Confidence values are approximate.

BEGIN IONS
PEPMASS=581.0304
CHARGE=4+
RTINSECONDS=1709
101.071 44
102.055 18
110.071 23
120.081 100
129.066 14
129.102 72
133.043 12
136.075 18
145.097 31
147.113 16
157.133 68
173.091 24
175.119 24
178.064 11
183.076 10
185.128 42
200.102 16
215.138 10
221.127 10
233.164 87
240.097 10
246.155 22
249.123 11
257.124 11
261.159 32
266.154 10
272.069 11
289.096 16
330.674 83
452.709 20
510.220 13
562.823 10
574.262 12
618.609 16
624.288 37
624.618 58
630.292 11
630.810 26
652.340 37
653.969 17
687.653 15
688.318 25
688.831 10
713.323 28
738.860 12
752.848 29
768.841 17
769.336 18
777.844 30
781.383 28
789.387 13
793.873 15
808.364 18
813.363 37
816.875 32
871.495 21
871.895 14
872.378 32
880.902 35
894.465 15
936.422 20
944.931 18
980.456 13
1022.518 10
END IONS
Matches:
#1 IFTAQQQEDIKDEDEREAR, probability 99%
Theoretical neutral mass: 2320.0931 Da
Precursor mass error: -0.3 ppm
Cleavages seen: 15 of 18
Source protein: FAS-associated factor 1 (FAF1, Q9UNN5)
Observed mass: 2320.092 Da
Residues the ladder does not order: I1-F2, E13-D14, R16-E17
Interpreted peaks:
- 101.071: immonium Q
- 102.055: immonium E
- 120.081: immonium F
- 145.097: int TA-CO
- 173.091: int TA
- 175.119: y1
- 200.102: int AQ
- 221.127: int FT-CO
- 233.164: a2
- 246.155: y2
- 249.123: int FT
- 257.124: int QQ
- 261.159: b2
- 266.154: y4++
- 330.674: y5++
- 452.709: y7++
- 510.220: y8++
- 574.262: y9++
- 630.292: y15+++
- 630.810: y10++
- 653.969: y16+++
- 687.653: y17+++
- 688.318: y11++
- 752.848: y12++
- 808.364: y13-NH3++
- 816.875: y13++
- 871.895: y14-H2O++
- 880.902: y14++
- 936.422: y15-NH3++
- 944.931: y15++
- 980.456: y16++

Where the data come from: The sample analysed here came from Homo sapiens. Sample conditions: material: ejaculated spermatozoa. Fragmentation was carried out by HCD.